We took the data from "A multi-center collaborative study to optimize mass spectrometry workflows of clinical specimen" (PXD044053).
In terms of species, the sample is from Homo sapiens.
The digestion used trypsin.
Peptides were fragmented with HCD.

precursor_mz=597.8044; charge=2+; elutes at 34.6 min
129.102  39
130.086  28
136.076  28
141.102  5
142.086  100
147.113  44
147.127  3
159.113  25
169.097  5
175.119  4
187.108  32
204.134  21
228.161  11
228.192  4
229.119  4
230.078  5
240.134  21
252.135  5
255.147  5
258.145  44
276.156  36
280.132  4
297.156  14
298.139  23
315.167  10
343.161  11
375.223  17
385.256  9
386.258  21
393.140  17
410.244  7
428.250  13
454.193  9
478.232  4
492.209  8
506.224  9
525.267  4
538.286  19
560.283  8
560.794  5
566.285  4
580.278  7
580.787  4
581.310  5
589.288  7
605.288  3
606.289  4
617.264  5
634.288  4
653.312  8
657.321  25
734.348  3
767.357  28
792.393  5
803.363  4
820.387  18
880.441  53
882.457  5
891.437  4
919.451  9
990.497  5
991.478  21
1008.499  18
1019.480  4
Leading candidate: K[+58.0055]QINDYVEK
Certainty: likely
Alternatives: none
Measured neutral mass: 1193.594 Da
Fragment ions: 129.102 -> y(1)-H2O; 130.086 -> y(1)-NH3; 136.076 -> imm(Y); 147.113 -> y(1); 159.113 -> a(1); 229.119 -> int(VE); 230.078 -> int(ND); 258.145 -> y(2)-H2O; 276.156 -> y(2); 297.156 -> b(2)-H2O; 298.139 -> b(2)-NH3; 315.167 -> b(2); 343.161 -> int(IND); 375.223 -> y(3); 393.140 -> int(NDY); 410.244 -> b(3)-H2O; 428.250 -> b(3); 492.209 -> int(NDYV); 506.224 -> int(INDY); 525.267 -> b(4)-NH3; 538.286 -> y(4); 589.288 -> parent-NH3(2+); 653.312 -> y(5); 657.321 -> b(5); 767.357 -> y(6); 792.393 -> a(6); 803.363 -> b(6)-NH3; 820.387 -> b(6); 880.441 -> y(7); 919.451 -> b(7); 990.497 -> y(8)-H2O; 991.478 -> y(8)-NH3; 1008.499 -> y(8)